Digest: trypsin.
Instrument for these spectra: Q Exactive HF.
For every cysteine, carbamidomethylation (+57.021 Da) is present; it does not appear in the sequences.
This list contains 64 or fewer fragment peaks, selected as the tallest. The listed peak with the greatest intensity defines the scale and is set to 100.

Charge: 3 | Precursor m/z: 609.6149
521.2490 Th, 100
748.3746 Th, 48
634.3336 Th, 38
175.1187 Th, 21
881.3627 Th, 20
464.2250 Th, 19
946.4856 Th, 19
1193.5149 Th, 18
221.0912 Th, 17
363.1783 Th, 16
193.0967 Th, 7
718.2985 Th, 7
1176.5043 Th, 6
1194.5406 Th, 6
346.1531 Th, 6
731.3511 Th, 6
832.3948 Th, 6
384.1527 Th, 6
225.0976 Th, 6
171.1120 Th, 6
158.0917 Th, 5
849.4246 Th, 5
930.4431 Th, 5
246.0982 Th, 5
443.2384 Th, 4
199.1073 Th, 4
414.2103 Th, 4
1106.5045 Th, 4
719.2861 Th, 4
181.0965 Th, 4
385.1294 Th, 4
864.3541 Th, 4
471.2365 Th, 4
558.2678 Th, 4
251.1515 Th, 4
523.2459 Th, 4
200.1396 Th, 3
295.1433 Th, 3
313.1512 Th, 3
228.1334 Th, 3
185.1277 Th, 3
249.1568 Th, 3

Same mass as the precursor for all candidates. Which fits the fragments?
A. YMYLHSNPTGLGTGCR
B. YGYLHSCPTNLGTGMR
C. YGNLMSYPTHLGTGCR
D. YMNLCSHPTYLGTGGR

B

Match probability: 99%
Explained peaks: 175.1187 (y1+ +R) | 363.1783 (y3+ +GM) | 464.2250 (y4+ +T) | 521.2490 (y5+ +G) | 634.3336 (y6+ +L) | 748.3746 (y7+ +N) | 849.4246 (y8+ +T) | 946.4856 (y9+ +P) | 1106.5045 (y10+ +C) | 832.3948 (y15++) | 221.0912 (b2+ +YG) | 384.1527 (b3+ +Y) | 881.3627 (b7+) | 1193.5149 (b10+ +PTN) | 158.0917 (y1-NH3+) | 346.1531 (y3-NH3+) | 731.3511 (y7-NH3+) | 1176.5043 (y11-NH3+) | 193.0967 (a2+) | 171.1120 (LG internal) | 181.0965 (PT-H2O internal) | 199.1073 (PT internal) | 200.1396 (NL-CO internal) | 225.0976 (HS internal) | 228.1334 (NL internal) | 251.1515 (LH internal) | 313.1512 (PTN internal) | 385.1294 (HSC internal) | 414.2103 (YLH internal) | 471.2365 (GYLH internal)